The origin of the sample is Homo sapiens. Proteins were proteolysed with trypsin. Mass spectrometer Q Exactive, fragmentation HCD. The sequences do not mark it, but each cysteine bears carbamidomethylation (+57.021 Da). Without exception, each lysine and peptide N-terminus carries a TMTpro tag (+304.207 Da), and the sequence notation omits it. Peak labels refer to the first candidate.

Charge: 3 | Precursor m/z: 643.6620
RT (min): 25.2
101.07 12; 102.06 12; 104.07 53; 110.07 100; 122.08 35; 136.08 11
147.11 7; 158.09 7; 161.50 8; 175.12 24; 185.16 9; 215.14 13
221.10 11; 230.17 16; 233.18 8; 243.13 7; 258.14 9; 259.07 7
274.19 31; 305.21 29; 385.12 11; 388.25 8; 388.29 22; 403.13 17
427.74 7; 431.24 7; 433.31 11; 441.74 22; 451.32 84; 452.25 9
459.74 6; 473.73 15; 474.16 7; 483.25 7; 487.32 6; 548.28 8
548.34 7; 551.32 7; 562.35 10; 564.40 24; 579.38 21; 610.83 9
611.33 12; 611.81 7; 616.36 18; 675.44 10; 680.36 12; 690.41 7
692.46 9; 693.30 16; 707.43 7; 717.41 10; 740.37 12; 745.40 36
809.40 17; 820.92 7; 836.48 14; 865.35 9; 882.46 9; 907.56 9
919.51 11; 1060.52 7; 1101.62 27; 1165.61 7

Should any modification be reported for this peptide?
Yes, this peptide carries oxidation on M1 and oxidation on M6.

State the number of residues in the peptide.
10 residues long.

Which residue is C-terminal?
K = lysine.

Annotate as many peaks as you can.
{"101.07": "imm Q", "102.06": "imm E", "110.07": "imm H", "305.21": "tag ion", "433.31": "y1-H2O", "451.32": "y1", "452.25": "b1", "473.73": "b5++", "483.25": "y5-H2O++", "487.32": "b2-CH4SO", "551.32": "b2", "562.35": "y2-NH3", "579.38": "y2", "616.36": "b3-CH4SO", "680.36": "b3", "690.41": "y3-NH3", "707.43": "y3", "745.40": "b4-CH4SO", "809.40": "b4", "836.48": "y4", "882.46": "b5-CH4SO", "919.51": "y5-CH4SO"}

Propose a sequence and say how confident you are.
- M[+15.9949]VEEHM[+15.9949]EQQK (0.99)

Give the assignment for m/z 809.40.
The ion observed at m/z 809.40 is b4. It represents the first 4 residues (MVEE), charge 1+.